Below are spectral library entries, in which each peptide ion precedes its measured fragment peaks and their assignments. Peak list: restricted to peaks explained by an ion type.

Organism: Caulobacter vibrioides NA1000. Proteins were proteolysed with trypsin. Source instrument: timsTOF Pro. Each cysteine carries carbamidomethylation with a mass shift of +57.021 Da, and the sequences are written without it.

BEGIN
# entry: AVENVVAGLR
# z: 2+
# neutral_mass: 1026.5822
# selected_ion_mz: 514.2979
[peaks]
244.0920|62 = internal EN / 282.1479|47 = b3-H2O / 300.1553|45 = b3 / 343.1599|109 = internal VEN / 345.2248|59 = y3
396.1855|59 = b4-H2O / 397.1733|46 = b4-NH3 / 399.2349|88 = y4-NH3 / 414.1989|190 = b4 / 416.2624|748 = y4
442.2313|66 = internal VENV / 498.3035|93 = y5-NH3 / 614.3995|405 = y6 / 666.3420|78 = b7-NH3 / 728.4451|517 = y7
857.4858|999 = y8
END
Certainty: 0.99

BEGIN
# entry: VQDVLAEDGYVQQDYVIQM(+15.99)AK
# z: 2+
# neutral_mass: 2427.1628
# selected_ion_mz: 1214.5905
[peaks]
343.1612|103 = b3 / 365.1877|24 = y3 / 476.2133|14 = y4-NH3 / 493.2383|24 = y4 / 555.3098|62 = b5
606.3240|96 = y5 / 626.3523|17 = b6 / 705.3887|13 = y6 / 755.3953|42 = b7 / 909.4254|13 = b9-H2O
928.4320|20 = y16-H2O++ / 983.4803|38 = y8 / 1090.5022|17 = b10 / 1111.5505|18 = y9 / 1189.5759|36 = b11
1239.6072|18 = y10 / 2428.1675|999 = precursor
END
Certainty: 0.99